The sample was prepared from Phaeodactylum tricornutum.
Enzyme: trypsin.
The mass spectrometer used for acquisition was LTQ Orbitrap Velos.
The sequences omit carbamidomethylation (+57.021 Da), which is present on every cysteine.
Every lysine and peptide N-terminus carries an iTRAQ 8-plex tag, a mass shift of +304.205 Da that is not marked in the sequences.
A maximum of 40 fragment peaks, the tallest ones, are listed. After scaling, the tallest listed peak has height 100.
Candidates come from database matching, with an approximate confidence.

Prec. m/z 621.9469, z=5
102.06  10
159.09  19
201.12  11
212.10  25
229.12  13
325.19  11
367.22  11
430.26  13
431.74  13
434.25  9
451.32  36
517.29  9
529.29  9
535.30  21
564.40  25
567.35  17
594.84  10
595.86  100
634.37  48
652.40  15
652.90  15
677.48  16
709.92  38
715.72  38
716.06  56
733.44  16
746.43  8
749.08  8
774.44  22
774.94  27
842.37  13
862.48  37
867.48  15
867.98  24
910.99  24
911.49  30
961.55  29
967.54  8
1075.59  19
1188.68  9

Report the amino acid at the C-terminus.
Arginine, i.e. R.

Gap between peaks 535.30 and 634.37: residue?
The residue mass of valine (V) is 99.07, which matches the gap of 99.07.

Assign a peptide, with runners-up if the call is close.
ETVVEVPNISWEDIGGLEQVKR (99%)

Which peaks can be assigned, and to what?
{"102.06": "immonium E", "159.09": "immonium W", "201.12": "int. TV", "212.10": "int. PN", "229.12": "int. VE", "325.19": "int. PNI", "434.25": "b1", "517.29": "b2-H2O", "535.30": "b2", "567.35": "y7++", "595.86": "y8++", "634.37": "b3", "652.40": "y9++", "652.90": "y9++ isotope", "709.92": "y10++", "715.72": "y16+++", "716.06": "y16+++ isotope", "733.44": "b4", "774.44": "y11++", "774.94": "y11++ isotope", "862.48": "b5", "867.48": "y12++", "867.98": "y12++ isotope", "910.99": "y13++", "911.49": "y13++ isotope", "961.55": "b6", "967.54": "y14++"}

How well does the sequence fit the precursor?
By calculation the m/z is 621.9466, which means an error of +0.4 ppm.

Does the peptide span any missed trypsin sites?
The sequence shows 1: after K21.